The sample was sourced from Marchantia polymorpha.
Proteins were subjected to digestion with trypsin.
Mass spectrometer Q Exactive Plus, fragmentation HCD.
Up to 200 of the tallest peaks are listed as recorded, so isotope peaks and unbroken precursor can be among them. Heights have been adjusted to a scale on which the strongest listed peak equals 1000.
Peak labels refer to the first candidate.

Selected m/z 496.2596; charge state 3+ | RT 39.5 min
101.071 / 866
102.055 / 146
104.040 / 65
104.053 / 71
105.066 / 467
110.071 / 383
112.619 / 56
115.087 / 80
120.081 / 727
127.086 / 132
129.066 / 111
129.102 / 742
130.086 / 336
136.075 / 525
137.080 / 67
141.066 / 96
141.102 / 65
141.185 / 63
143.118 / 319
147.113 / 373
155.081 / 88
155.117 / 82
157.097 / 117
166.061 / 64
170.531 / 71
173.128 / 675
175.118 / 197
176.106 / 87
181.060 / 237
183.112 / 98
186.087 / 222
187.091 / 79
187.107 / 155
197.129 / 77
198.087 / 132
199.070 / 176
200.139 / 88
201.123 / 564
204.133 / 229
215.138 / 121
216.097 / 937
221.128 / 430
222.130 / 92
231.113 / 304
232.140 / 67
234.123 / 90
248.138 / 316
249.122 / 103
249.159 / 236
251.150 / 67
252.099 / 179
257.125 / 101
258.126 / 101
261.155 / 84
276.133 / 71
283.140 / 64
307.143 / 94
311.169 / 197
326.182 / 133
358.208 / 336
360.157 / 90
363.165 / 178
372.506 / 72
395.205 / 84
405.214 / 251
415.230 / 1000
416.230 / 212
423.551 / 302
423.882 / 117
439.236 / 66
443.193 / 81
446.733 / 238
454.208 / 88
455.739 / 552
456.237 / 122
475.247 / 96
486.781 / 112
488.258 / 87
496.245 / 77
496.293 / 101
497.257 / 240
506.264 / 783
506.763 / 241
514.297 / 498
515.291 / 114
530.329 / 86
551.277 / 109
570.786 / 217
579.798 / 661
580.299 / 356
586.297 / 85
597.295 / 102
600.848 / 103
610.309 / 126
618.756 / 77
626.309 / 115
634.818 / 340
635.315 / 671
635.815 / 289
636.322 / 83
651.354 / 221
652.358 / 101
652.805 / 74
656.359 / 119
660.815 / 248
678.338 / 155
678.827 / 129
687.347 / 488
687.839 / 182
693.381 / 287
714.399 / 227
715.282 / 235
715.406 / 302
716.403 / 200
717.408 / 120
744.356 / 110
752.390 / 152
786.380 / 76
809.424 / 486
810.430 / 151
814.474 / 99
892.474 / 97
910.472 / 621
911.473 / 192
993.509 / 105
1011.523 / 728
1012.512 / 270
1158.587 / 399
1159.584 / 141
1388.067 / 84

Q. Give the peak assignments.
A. y1 147.113, y2 204.133, y3 261.155, y4 358.208, y5 415.230, y6 514.297, y7 651.354, y7(2+) 326.182, y9 809.424, y9(2+) 405.214, y10 910.472, y10(2+) 455.739, y11 1011.523, y11(2+) 506.264, y12 1158.587, y12(2+) 579.798, y14(2+) 687.347, b2 201.123, b6 678.338, y1-H2O 129.102, y1-NH3 130.086, y2-NH3 187.107, y10-H2O(2+) 446.733, y11-H2O 993.509, y13-H2O(2+) 634.818, y13-NH3(2+) 635.315, y14-NH3(2+) 678.827, b2-H2O 183.112, b3-H2O 311.169, a2 173.128, int. GP-CO 127.086, int. GP 155.081, int. VG 157.097, int. SQ-H2O 198.087, int. SQ 216.097, int. FT-CO 221.128, int. FT-H2O 231.113, int. QF-CO 248.138, int. FT 249.122, int. QF 276.133, int. SQF 363.165, int. GTHV 395.205, immonium Q 101.071, immonium H 110.071, immonium F 120.081, int. FT-CO 13C 222.130, y5 13C 416.230, y10(2+) 13C 456.237, y11(2+) 13C 506.763, y12(2+) 13C 580.299, y13-NH3(2+) 13C 635.815, y13-NH3(2+) 13C2 636.322, y7 13C 652.358, y9 13C 810.430, y10 13C 911.473, y12 13C 1159.584

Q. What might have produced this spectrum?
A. ISQFTTGTHVGPGGK (confident, 99%)

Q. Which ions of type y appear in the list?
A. y1, y2, y3, y4, y5, y6, y7, y9, y10, y11, y12 and y14.